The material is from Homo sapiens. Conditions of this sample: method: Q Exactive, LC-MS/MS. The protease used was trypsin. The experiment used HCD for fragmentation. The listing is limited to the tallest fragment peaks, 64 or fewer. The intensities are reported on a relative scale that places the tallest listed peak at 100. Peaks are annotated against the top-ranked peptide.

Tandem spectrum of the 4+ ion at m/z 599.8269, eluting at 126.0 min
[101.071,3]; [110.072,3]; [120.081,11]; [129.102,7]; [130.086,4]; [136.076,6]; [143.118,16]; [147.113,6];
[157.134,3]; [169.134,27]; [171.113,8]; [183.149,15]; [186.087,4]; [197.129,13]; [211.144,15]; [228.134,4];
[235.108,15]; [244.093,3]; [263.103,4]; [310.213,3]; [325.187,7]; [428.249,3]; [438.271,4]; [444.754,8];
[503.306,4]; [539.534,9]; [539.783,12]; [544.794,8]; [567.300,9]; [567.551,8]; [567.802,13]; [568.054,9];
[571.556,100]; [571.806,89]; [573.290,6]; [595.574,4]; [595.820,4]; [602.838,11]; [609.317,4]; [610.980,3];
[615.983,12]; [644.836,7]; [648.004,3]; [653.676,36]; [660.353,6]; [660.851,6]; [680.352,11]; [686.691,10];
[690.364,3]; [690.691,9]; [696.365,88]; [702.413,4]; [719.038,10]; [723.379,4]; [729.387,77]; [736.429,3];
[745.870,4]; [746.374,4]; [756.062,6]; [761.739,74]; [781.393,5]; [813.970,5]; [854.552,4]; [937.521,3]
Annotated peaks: 147.113 y1 +K | 444.754 y8++ | 544.794 y10++ +AE | 609.317 y11++ +E | 644.836 y12++ +A | 680.352 y13++ +A | 745.870 y14++ +M | 781.393 y15++ +A | 615.983 y17+++ +QR | 653.676 y18+++ +L | 696.365 y19+++ +Q | 729.387 y20+++ +V | 761.739 y21+++ +P | 571.556 y21++++ | 211.144 b2 +LP | 310.213 b3 +V | 438.271 b4 +Q | 129.102 y1-H2O | 130.086 y1-NH3 | 183.149 a2 | 595.574 precursor-NH3++++ | 169.134 PV-CO internal | 197.129 PV internal | 228.134 VQ internal | 325.187 PVQ internal | 101.071 Imm-Q | 571.806 y21++++ isotope | 595.820 precursor-NH3++++ isotope | 746.374 y14++ isotope
Sequence: LPVQLQRAMAAEAEASREARAK 99%
Modifications: none | Calculated monoisotopic mass: 2395.2754 Da | Matched intensity: 73% | Protein match: Stomatin (STOM, P27105) | Protein positions: 199-220